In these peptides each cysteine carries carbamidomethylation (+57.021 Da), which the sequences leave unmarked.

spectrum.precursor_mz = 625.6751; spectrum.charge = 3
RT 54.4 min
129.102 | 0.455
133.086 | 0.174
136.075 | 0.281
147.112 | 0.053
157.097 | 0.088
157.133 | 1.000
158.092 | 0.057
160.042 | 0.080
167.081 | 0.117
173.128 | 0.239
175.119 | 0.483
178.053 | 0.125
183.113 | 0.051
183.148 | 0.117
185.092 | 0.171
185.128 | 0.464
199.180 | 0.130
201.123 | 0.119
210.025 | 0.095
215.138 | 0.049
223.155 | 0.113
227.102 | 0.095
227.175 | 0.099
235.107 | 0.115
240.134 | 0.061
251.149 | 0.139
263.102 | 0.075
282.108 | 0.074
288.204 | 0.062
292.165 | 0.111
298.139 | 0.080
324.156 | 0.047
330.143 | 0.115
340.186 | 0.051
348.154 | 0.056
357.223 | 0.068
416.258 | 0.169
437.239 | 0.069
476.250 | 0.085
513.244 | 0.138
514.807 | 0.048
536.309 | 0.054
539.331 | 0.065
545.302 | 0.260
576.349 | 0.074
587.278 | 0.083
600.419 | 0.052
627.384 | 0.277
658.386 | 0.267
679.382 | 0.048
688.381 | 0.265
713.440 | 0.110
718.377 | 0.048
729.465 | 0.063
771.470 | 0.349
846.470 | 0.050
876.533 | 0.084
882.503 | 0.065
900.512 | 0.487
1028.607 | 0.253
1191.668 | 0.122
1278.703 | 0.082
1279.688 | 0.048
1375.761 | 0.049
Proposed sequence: ALLSDPSYKELIEQLR
Estimated confidence: very high, 99%
Modified residues: none; Monoisotopic mass: 1874.0149 Da; Error: -6.1 ppm; Backbone bonds with an ion: 12 of 15; Residues the ladder does not order: A1-L2, L3-D5
Annotation: 136.075 imm(Y) | 157.097 PS-CO internal | 157.133 a2 | 158.092 y1-NH3 | 167.081 PS-H2O internal | 173.128 LS-CO internal | 175.119 y1 | 183.113 LS-H2O internal | 185.092 PS internal | 185.128 b2 | 199.180 LL-CO internal | 201.123 LS internal | 227.175 LL internal | 288.204 y2 | 292.165 YK internal | 330.143 PSY-H2O internal | 348.154 PSY internal | 416.258 y3 | 476.250 PSYK internal | 514.807 y8 2+ | 545.302 y4 | 658.386 y5 | 679.382 y11-H2O 2+ | 688.381 y11 2+ | 718.377 PSYKEL internal | 771.470 y6 | 882.503 y7-H2O | 900.512 y7 | 1028.607 y8 | 1191.668 y9 | 1278.703 y10 | 1375.761 y11

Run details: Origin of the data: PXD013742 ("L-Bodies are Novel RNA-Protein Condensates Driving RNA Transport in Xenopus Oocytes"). The sample material stems from Xenopus laevis. Formaldehyde cross-linked oocyte lysate, Sephacryl S400 size-exclusion, immunoprecipitation of void fractions, tryptic digestion, C18 Sep-Pak desalting; 90 min reversed-phase C18 gradient on Agilent 1200 HPLC with Q Exactive Plus. Recorded for this sample: material: oocyte lysate, cross-linked, size-exclusion void-volume fractions; time: stage II oocyte. Digestion was done with trypsin.